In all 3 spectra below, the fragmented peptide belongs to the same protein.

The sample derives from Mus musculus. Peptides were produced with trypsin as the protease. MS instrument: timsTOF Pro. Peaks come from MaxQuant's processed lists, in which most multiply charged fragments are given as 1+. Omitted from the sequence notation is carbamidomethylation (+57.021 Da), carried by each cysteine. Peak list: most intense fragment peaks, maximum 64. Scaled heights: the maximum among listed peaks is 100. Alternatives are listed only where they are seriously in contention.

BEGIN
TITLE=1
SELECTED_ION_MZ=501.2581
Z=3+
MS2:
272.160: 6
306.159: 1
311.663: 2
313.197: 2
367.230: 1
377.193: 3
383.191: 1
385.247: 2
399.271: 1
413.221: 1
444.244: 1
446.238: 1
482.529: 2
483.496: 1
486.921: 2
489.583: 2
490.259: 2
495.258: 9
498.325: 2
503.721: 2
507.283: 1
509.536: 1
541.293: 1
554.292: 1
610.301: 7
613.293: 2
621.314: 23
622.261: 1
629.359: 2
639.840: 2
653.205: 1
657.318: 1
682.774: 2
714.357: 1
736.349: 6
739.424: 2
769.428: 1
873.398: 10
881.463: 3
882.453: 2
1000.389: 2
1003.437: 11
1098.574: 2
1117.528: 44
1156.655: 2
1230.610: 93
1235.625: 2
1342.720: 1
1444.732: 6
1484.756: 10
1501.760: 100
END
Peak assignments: 306.159 y2 +MR, 377.193 y3 +A, 621.314 y5 +PF, 736.349 y6 +D, 873.398 y7 +H, 1117.528 y9 +IM, 1230.610 y10 +I, 1444.732 y11 +K[hydroxyisobutyryl], 272.160 b2 +GK[hydroxyisobutyryl], 385.247 b3 +I, 498.325 b4 +I, 629.359 b5 +M, 881.463 b7 +HD, 714.357 y11-NH3++, 367.230 b3-H2O, 554.292 b9-H2O++, 495.258 p-H2O+++, 1501.760 p
Proposed sequence: GK[hydroxyisobutyryl]IIMHDPFAMR, fairly confident

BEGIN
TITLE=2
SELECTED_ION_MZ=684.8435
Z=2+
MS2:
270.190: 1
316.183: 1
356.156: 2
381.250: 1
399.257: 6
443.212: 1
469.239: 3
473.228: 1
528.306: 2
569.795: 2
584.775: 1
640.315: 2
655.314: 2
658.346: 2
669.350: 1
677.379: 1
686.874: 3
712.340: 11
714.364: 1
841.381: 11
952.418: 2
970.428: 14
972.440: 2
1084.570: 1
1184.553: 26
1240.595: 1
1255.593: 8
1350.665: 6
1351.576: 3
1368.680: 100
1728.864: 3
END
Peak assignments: 356.156 y3 +AEH, 469.239 y4 +L, 655.314 y5 +W, 712.340 y6 +G, 841.381 y7 +E, 970.428 y8 +E, 1184.553 y9 +K[hydroxyisobutyryl], 1255.593 y10 +A, 399.257 b3 +LAK[hydroxyisobutyryl], 528.306 b4 +E, 714.364 b6 +EG, 1084.570 b9 +WLA, 952.418 y8-H2O, 381.250 b3-H2O, 640.315 b5-NH3, 1368.680 p
Proposed sequence: LAK[hydroxyisobutyryl]EEGWLAEH, fairly confident

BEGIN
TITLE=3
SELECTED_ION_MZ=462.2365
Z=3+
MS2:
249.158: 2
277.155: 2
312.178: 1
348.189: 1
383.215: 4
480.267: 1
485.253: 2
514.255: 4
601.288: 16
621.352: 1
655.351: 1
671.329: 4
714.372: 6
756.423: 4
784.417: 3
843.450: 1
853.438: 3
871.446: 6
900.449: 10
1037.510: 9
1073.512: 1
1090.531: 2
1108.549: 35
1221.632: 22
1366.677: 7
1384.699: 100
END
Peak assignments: 312.178 y2 +HR, 383.215 y3 +A, 514.255 y4 +M, 601.288 y5 +S, 714.372 y6 +L, 900.449 y7 +W, 1037.510 y8 +H, 1108.549 y9 +A, 1221.632 y10 +L, 277.155 b2 +YL, 348.189 b3 +A, 485.253 b4 +H, 671.329 b5 +W, 784.417 b6 +L, 871.446 b7 +S, 1090.531 y9-H2O, 853.438 b7-H2O, 249.158 a2, 756.423 a6, 843.450 a7, 1384.699 p
Proposed sequence: YLAHWLSMAHR, confident

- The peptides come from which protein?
  Phosphoenolpyruvate carboxykinase, cytosolic [GTP] (Pck1, Q9Z2V4).

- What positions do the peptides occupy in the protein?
  LAKEEGWLAEH (254-264), GKIIMHDPFAMR (472-483), YLAHWLSMAHR (493-503).

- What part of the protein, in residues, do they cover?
  5% (34 of 622 residues).